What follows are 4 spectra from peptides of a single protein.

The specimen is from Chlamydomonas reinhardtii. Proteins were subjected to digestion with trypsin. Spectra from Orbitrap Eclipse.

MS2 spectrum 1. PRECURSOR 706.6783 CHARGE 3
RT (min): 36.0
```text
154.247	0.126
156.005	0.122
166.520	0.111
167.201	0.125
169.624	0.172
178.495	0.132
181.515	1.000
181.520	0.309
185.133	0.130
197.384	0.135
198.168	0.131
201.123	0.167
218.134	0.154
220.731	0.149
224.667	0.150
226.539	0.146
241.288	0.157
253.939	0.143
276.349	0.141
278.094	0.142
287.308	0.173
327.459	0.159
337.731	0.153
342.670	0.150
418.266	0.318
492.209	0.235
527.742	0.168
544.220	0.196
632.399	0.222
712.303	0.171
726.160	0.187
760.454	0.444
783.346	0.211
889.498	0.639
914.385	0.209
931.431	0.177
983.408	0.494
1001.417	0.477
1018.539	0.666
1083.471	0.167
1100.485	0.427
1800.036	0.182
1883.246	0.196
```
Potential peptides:
* TSSMHPAAMSVEEQTITAVK (prob. 0.99)
Explained peaks:
```text
154.247	0.126 <none>
156.005	0.122 <none>
166.520	0.111 <none>
167.201	0.125 <none>
169.624	0.172 <none>
178.495	0.132 <none>
181.515	1.000 <none>
181.520	0.309 <none>
185.133	0.130 <none>
197.384	0.135 <none>
198.168	0.131 <none>
201.123	0.167 <y4-17^2>
218.134	0.154 <none>
220.731	0.149 <none>
224.667	0.150 <none>
226.539	0.146 <none>
241.288	0.157 <none>
253.939	0.143 <none>
276.349	0.141 <none>
278.094	0.142 <none>
287.308	0.173 <none>
327.459	0.159 <none>
337.731	0.153 <none>
342.670	0.150 <none>
418.266	0.318 <y4>
492.209	0.235 <b10-18^2>
527.742	0.168 <none>
544.220	0.196 <b5>
632.399	0.222 <y6>
712.303	0.171 <b7>
726.160	0.187 <none>
760.454	0.444 <y7>
783.346	0.211 <b8>
889.498	0.639 <y8>
914.385	0.209 <b9>
931.431	0.177 <none>
983.408	0.494 <b10-18>
1001.417	0.477 <b10>
1018.539	0.666 <y9>
1083.471	0.167 <none>
1100.485	0.427 <b11>
1800.036	0.182 <none>
1883.246	0.196 <none>
```

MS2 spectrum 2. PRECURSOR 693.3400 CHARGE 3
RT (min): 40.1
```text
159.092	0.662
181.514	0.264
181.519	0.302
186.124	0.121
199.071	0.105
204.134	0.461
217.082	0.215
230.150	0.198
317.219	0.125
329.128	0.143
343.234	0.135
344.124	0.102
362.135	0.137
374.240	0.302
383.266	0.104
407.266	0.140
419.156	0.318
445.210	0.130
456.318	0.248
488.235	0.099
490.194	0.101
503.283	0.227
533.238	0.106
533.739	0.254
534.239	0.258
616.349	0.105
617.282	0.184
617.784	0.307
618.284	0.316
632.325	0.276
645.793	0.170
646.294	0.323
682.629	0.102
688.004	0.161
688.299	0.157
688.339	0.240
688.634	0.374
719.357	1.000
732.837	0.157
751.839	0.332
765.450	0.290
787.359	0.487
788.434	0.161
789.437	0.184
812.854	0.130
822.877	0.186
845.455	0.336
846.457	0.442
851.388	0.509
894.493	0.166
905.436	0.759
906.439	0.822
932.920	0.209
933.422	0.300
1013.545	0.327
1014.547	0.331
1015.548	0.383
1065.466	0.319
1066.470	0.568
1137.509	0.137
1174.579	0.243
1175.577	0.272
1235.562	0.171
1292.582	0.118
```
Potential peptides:
* TKIIC(+57.02)TAGPAC(+57.02)WSEEGLGK (prob. 0.99)
Explained peaks:
```text
159.092	0.662 <W immonium>
181.514	0.264 <none>
181.519	0.302 <none>
186.124	0.121 <y2-18>
199.071	0.105 <none>
204.134	0.461 <y2>
217.082	0.215 <none>
230.150	0.198 <b2>
317.219	0.125 <y3>
329.128	0.143 <PAC(+57.02) internal>
343.234	0.135 <b3>
344.124	0.102 <none>
362.135	0.137 <none>
374.240	0.302 <y4>
383.266	0.104 <none>
407.266	0.140 <none>
419.156	0.318 <none>
445.210	0.130 <none>
456.318	0.248 <b4>
488.235	0.099 <none>
490.194	0.101 <none>
503.283	0.227 <y5>
533.238	0.106 <y9^2>
533.739	0.254 <none>
534.239	0.258 <none>
616.349	0.105 <b5>
617.282	0.184 <y11^2>
617.784	0.307 <none>
618.284	0.316 <none>
632.325	0.276 <y6>
645.793	0.170 <y12^2>
646.294	0.323 <none>
682.629	0.102 <none>
688.004	0.161 <none>
688.299	0.157 <none>
688.339	0.240 <none>
688.634	0.374 <none>
719.357	1.000 <y7>
732.837	0.157 <none>
751.839	0.332 <none>
765.450	0.290 <none>
787.359	0.487 <none>
788.434	0.161 <b7>
789.437	0.184 <none>
812.854	0.130 <none>
822.877	0.186 <none>
845.455	0.336 <b8>
846.457	0.442 <none>
851.388	0.509 <none>
894.493	0.166 <none>
905.436	0.759 <y8>
906.439	0.822 <y8 isotope>
932.920	0.209 <none>
933.422	0.300 <none>
1013.545	0.327 <b10>
1014.547	0.331 <b10 isotope>
1015.548	0.383 <b10 2nd isotope>
1065.466	0.319 <y9>
1066.470	0.568 <none>
1137.509	0.137 <none>
1174.579	0.243 <none>
1175.577	0.272 <none>
1235.562	0.171 <none>
1292.582	0.118 <none>
```

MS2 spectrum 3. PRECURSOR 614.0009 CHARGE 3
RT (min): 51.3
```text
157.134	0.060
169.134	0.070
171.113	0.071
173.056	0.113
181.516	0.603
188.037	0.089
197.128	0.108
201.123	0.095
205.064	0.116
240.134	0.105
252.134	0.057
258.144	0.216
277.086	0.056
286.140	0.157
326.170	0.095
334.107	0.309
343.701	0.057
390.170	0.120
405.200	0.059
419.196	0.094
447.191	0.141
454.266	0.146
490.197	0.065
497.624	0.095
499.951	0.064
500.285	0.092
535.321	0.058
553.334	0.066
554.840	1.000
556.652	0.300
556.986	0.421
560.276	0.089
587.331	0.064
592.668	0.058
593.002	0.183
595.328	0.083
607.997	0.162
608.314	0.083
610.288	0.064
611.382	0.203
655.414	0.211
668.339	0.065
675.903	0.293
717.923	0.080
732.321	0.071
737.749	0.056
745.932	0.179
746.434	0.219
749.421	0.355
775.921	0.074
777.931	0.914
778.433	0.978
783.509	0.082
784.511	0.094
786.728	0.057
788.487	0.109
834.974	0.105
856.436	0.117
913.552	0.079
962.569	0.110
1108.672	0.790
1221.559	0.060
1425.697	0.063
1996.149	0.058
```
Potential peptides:
* GDLGM(+15.99)EIPVEKVPLAQK (prob. 0.99)
Explained peaks:
```text
157.134	0.060 <none>
169.134	0.070 <PV-28 internal>
171.113	0.071 <LG internal>
173.056	0.113 <b2>
181.516	0.603 <none>
188.037	0.089 <none>
197.128	0.108 <PV internal>
201.123	0.095 <none>
205.064	0.116 <GM(+15.99) internal>
240.134	0.105 <none>
252.134	0.057 <none>
258.144	0.216 <a3>
277.086	0.056 <M(+15.99)E internal>
286.140	0.157 <b3>
326.170	0.095 <PVE internal>
334.107	0.309 <GM(+15.99)E internal>
343.701	0.057 <none>
390.170	0.120 <M(+15.99)EI internal>
405.200	0.059 <none>
419.196	0.094 <none>
447.191	0.141 <LGM(+15.99)E internal>
454.266	0.146 <PVEK internal>
490.197	0.065 <b5>
497.624	0.095 <none>
499.951	0.064 <none>
500.285	0.092 <none>
535.321	0.058 <none>
553.334	0.066 <PVEKV internal>
554.840	1.000 <y10^2>
556.652	0.300 <y15^3>
556.986	0.421 <y15^3 isotope>
560.276	0.089 <none>
587.331	0.064 <none>
592.668	0.058 <parent-64^3>
593.002	0.183 <none>
595.328	0.083 <none>
607.997	0.162 <parent-18^3>
608.314	0.083 <none>
610.288	0.064 <none>
611.382	0.203 <y11^2>
655.414	0.211 <y6>
668.339	0.065 <none>
675.903	0.293 <y12^2>
717.923	0.080 <none>
732.321	0.071 <b7>
737.749	0.056 <none>
745.932	0.179 <y14-64^2>
746.434	0.219 <y14-64^2 isotope>
749.421	0.355 <y13^2>
775.921	0.074 <none>
777.931	0.914 <y14^2>
778.433	0.978 <y14^2 isotope>
783.509	0.082 <y7>
784.511	0.094 <none>
786.728	0.057 <none>
788.487	0.109 <none>
834.974	0.105 <none>
856.436	0.117 <none>
913.552	0.079 <none>
962.569	0.110 <none>
1108.672	0.790 <y10>
1221.559	0.060 <none>
1425.697	0.063 <none>
1996.149	0.058 <none>
```

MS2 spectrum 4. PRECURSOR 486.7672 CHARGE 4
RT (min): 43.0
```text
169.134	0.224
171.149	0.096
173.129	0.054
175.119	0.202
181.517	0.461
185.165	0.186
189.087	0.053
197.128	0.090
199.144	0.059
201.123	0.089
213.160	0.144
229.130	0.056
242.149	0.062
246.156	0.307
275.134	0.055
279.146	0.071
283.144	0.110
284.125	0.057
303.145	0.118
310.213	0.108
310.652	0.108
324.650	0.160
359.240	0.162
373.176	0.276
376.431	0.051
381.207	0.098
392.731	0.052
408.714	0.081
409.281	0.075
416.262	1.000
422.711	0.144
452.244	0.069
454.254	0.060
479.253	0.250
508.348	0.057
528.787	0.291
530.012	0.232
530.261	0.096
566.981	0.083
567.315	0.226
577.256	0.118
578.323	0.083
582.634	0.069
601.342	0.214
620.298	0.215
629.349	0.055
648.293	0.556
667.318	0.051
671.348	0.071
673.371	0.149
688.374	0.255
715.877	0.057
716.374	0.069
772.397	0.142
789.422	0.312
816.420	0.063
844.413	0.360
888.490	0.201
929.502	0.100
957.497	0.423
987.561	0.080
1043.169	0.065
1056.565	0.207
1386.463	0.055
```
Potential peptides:
* YRPC(+57.02)APVLVVTSNAGLAR (prob. 0.99)
Explained peaks:
```text
169.134	0.224 <PV-28 internal>
171.149	0.096 <VV-28 internal>
173.129	0.054 <VT-28 internal>
175.119	0.202 <y1>
181.517	0.461 <none>
185.165	0.186 <VL-28 internal>
189.087	0.053 <TS internal>
197.128	0.090 <PV internal>
199.144	0.059 <VV internal>
201.123	0.089 <VT internal>
213.160	0.144 <VL internal>
229.130	0.056 <y2-17>
242.149	0.062 <AGL internal>
246.156	0.307 <y2>
275.134	0.055 <none>
279.146	0.071 <none>
283.144	0.110 <none>
284.125	0.057 <none>
303.145	0.118 <b2-17>
310.213	0.108 <PVL internal>
310.652	0.108 <none>
324.650	0.160 <b5^2>
359.240	0.162 <y3>
373.176	0.276 <b6^2>
376.431	0.051 <none>
381.207	0.098 <none>
392.731	0.052 <none>
408.714	0.081 <none>
409.281	0.075 <PVLV internal>
416.262	1.000 <y4>
422.711	0.144 <b7^2>
452.244	0.069 <none>
454.254	0.060 <none>
479.253	0.250 <b8^2>
508.348	0.057 <PVLVV internal>
528.787	0.291 <b9^2>
530.012	0.232 <none>
530.261	0.096 <none>
566.981	0.083 <none>
567.315	0.226 <none>
577.256	0.118 <b4>
578.323	0.083 <b10^2>
582.634	0.069 <none>
601.342	0.214 <y6>
620.298	0.215 <a5>
629.349	0.055 <none>
648.293	0.556 <b5>
667.318	0.051 <none>
671.348	0.071 <y7-17>
673.371	0.149 <none>
688.374	0.255 <y7>
715.877	0.057 <none>
716.374	0.069 <none>
772.397	0.142 <y8-17>
789.422	0.312 <y8>
816.420	0.063 <a7>
844.413	0.360 <b7>
888.490	0.201 <y9>
929.502	0.100 <a8>
957.497	0.423 <b8>
987.561	0.080 <y10>
1043.169	0.065 <none>
1056.565	0.207 <b9>
1386.463	0.055 <none>
```

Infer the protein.
Pyruvate kinase (CHLRE_05g234700v5, A0A2K3DST4).